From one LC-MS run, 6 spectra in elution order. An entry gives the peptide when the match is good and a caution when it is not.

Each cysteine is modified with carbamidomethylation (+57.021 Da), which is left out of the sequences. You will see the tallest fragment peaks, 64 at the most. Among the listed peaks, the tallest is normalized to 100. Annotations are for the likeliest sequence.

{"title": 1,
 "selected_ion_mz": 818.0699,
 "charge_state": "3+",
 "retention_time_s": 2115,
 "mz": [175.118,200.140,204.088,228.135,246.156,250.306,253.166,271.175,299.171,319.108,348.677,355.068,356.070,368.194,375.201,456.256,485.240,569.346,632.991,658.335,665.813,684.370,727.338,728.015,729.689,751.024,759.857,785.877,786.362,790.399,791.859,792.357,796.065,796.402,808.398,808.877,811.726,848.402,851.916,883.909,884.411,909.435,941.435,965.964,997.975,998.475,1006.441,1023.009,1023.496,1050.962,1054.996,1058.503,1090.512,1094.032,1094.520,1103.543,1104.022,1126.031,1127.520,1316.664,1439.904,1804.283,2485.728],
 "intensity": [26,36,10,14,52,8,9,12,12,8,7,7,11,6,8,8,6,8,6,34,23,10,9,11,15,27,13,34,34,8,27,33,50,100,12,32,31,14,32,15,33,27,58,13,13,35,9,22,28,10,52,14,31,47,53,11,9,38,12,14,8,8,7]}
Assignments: 175.118 y1 | 200.140 b2 | 228.135 int(NL) | 246.156 y2 | 253.166 b3-18 | 271.175 b3 | 299.171 int(ANL) | 375.201 y3 | 456.256 b5 | 569.346 b6 | 665.813 y11(2+) | 684.370 b7 | 751.024 y20(3+) | 759.857 y13-64(2+) | 791.859 y13(2+) | 792.357 y13(2+)+i | 796.065 prec-64(3+) | 796.402 prec-64(3+)+i | 811.726 prec-17(3+) | 848.402 y14(2+) | 851.916 y15-64(2+) | 883.909 y15(2+) | 884.411 y15(2+)+i | 909.435 y16-64(2+) | 941.435 y16(2+) | 997.975 y17(2+) | 998.475 y17(2+)+i | 1054.996 y18(2+) | 1090.512 y19(2+) | 1094.032 b20-18(2+) | 1094.520 b20-17(2+) | 1103.543 b11-17 | 1126.031 y20(2+)
Peptide call: AKAANLDAIHDTVHEM[+15.9949]ARDEAR via the M+2 peak
Confidence in the match: 98%
Precursor neutral mass: 2451.188 Da (M+2 peak)

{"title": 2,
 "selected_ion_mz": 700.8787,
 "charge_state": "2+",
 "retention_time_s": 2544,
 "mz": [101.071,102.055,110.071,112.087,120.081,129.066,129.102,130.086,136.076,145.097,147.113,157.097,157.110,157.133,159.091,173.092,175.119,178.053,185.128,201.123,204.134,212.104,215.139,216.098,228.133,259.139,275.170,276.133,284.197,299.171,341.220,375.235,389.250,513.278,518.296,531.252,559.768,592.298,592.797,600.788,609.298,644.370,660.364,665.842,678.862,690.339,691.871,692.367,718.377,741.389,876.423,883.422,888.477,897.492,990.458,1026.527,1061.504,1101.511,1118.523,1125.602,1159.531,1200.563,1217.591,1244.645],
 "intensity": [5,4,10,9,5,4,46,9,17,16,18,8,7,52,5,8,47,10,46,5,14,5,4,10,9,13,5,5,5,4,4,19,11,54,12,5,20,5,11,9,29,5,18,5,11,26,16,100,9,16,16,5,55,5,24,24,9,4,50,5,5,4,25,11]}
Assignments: 101.071 immonium Q | 102.055 immonium E | 112.087 immonium R-17 | 157.110 y1-18 | 175.119 y1 | 259.139 y2-17 | 375.235 y3 | 513.278 b4 | 660.364 y6 | 691.871 prec-18(2+) | 692.367 prec-17(2+) | 741.389 b6 | 888.477 y8 | 1026.527 b9 | 1125.602 b10 | 1244.645 y11
Peptide call: RIQN[+0.9840]VEGVEVTR
Confidence in the match: 95%
Precursor neutral mass: 1399.743 Da

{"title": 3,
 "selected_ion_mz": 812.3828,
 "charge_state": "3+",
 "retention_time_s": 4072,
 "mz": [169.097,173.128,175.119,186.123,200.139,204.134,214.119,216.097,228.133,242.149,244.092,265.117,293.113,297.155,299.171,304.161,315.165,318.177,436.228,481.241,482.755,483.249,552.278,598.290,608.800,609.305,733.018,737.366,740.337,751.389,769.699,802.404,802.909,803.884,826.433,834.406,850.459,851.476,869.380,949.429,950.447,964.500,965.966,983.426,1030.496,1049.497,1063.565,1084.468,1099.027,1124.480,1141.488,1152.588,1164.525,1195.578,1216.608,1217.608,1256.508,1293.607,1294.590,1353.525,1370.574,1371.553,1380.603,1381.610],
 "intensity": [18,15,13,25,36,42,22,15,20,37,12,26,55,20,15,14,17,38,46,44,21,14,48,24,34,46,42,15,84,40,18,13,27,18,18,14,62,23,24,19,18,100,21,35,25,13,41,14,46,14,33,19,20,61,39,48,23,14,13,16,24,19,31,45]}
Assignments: 169.097 int(PA) | 186.123 y2-18 | 200.139 a2 | 204.134 y2 | 214.119 int(VN) | 216.097 int(TN) | 228.133 b2 | 244.092 int(NE) | 299.171 b3 | 318.177 y3 | 436.228 b4 | 481.241 y4 | 482.755 b9(2+) | 552.278 y5 | 740.337 y7 | 751.389 b7 | 850.459 b8 | 869.380 y8 | 964.500 b9 | 983.426 y9 | 1063.565 b10 | 1084.468 y10 | 1124.480 y11-17 | 1141.488 y11 | 1256.508 y12 | 1353.525 y13-17 | 1370.574 y13
Peptide call: NIAHPAFVNVNDGTNEGMAYNGK via the M+2 peak
Confidence in the match: 98%
Precursor neutral mass: 2434.127 Da (M+2 peak)

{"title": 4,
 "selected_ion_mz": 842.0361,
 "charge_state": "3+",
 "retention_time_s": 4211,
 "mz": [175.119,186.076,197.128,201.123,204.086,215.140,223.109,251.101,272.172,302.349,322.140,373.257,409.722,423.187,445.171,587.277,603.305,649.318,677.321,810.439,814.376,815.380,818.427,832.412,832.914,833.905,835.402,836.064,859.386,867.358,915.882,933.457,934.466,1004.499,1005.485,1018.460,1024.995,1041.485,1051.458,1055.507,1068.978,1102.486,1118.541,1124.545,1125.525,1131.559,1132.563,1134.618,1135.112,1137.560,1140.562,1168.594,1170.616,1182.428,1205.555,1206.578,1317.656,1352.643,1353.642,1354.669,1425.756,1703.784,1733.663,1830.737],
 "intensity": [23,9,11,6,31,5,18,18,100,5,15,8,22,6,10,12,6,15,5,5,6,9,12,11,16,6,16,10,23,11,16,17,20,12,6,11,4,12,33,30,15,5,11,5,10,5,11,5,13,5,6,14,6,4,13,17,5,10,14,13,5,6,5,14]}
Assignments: 175.119 y1 | 223.109 a2 | 251.101 b2 | 272.172 y2 | 322.140 b3 | 423.187 b4 | 814.376 y7 | 1051.458 y18(2+)
Peptide call: SYATPPPEIDPNDQYAQNNDPR plus a sodium ion in place of a proton (+21.982 Da), site not determined
Confidence in the match: 40%
Precursor neutral mass: 2523.086 Da

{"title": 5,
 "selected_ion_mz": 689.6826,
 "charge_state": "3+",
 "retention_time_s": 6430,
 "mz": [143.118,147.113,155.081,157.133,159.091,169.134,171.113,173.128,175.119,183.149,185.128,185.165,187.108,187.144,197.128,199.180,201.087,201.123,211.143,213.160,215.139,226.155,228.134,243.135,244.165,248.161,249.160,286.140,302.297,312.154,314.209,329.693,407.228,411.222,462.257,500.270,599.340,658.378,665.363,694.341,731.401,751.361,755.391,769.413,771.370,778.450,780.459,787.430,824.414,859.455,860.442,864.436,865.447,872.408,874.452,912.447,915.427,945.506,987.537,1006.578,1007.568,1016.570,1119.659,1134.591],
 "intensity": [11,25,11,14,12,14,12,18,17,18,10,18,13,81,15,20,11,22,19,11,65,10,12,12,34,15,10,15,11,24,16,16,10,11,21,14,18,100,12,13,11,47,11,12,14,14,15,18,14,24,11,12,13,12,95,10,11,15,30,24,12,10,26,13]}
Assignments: -
Peptide call: no peptide assigned
Precursor neutral mass: 2066.026 Da

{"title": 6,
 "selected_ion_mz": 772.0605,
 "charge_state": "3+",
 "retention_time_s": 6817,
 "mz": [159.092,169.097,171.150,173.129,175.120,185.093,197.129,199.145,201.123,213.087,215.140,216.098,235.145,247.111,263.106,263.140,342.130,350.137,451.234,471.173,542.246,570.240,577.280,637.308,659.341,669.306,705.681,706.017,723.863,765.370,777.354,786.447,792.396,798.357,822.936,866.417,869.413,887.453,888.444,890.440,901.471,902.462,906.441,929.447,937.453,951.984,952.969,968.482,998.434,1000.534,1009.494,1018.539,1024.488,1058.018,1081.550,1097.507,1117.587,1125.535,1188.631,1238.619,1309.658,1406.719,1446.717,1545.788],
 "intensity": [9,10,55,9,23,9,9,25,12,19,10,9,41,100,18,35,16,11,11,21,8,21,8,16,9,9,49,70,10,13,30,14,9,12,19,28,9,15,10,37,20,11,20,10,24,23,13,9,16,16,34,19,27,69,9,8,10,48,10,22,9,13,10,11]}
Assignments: 159.092 immonium W | 175.120 y1 | 235.145 a2 | 263.140 b2 | 451.234 y3 | 637.308 y4 | 765.370 y5 | 792.396 b7 | 866.417 y6 | 906.441 b8 | 937.453 y7 | 1024.488 y8 | 1125.535 y9 | 1238.619 y10 | 1309.658 y11 | 1406.719 y12
Peptide call: YVMVDALNPAITSATQWFER via the M+2 peak
Confidence in the match: 55%
Alternatives: YVLADVMNPAITSATQWFER via the M+2 peak, 35%
Another sequence also explains some of the peaks.
Precursor neutral mass: 2313.160 Da (M+2 peak)

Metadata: Proteolysis was carried out with trypsin.